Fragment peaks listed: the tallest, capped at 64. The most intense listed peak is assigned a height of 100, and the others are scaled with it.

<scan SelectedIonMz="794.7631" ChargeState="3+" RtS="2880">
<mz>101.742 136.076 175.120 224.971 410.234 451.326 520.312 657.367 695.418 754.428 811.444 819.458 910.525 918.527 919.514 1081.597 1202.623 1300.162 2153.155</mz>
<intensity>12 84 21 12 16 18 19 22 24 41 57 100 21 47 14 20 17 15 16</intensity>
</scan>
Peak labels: 175.120 (y1 +R), 657.367 (y7), 754.428 (y8 +P), 811.444 (y9 +G), 910.525 (y10 +V), 1202.623 (y12 +YE), 520.312 (b3 +[TMTpro]-AGS), 819.458 (b6 +LAD), 918.527 (b7 +V), 1081.597 (b8 +Y), 136.076 (immonium Y)
Best hit: [TMTpro]-AGSLADVYVYEVGPGPGGITR
Match confidence: very high
Close rivals: none close
Monoisotopic mass: 2381.2552 Da | Protein match: Dimethyladenosine transferase 1, mitochondrial (Tfb1m, Q8JZM0) | Location: 51-71 | Protein's organism: Mus musculus | Measured neutral mass: 2381.267 Da

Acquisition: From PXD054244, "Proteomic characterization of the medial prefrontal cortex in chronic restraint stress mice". Origin (species): Mus musculus. Conditions of this sample: material: medial prefrontal cortex. Enzymatic digestion was performed using trypsin. Instrument for these spectra: Orbitrap Fusion Lumos.